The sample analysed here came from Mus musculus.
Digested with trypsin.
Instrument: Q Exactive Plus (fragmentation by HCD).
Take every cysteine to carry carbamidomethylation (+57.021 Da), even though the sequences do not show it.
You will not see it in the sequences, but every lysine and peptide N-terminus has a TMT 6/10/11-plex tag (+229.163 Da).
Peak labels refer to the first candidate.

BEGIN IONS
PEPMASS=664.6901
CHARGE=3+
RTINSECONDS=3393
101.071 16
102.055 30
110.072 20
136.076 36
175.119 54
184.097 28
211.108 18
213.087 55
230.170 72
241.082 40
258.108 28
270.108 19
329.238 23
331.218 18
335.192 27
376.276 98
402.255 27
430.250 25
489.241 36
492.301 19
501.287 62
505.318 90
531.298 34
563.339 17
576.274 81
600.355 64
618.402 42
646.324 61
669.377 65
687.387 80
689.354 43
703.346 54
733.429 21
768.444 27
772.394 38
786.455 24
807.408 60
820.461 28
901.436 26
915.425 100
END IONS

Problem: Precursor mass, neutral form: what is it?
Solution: From (m/z − 1.00728) × 3 we get 1991.048 Da.

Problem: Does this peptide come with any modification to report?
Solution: No modification to report.

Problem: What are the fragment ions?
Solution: Imm-Q at 101.071 | Imm-E at 102.055 | whole tag at 230.170 | a1 at 331.218 | y1 at 376.276 | a2 at 402.255 | b2 at 430.250 | b3 at 501.287 | y2 at 505.318 | b4 at 600.355 | y3 at 618.402 | b5-H2O at 669.377 | b5 at 687.387 | y4 at 733.429 | b6-H2O at 768.444 | b6 at 786.455 | y5 at 820.461

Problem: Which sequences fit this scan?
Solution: EAAVSVQEESDLEK
P(correct): 0.99
Also possible: nothing close

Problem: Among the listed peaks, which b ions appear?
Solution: b2, b3, b4, b5 and b6.

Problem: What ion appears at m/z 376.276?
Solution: The ion at m/z 376.276 is y1, corresponding to the last residue (K), charge 1+.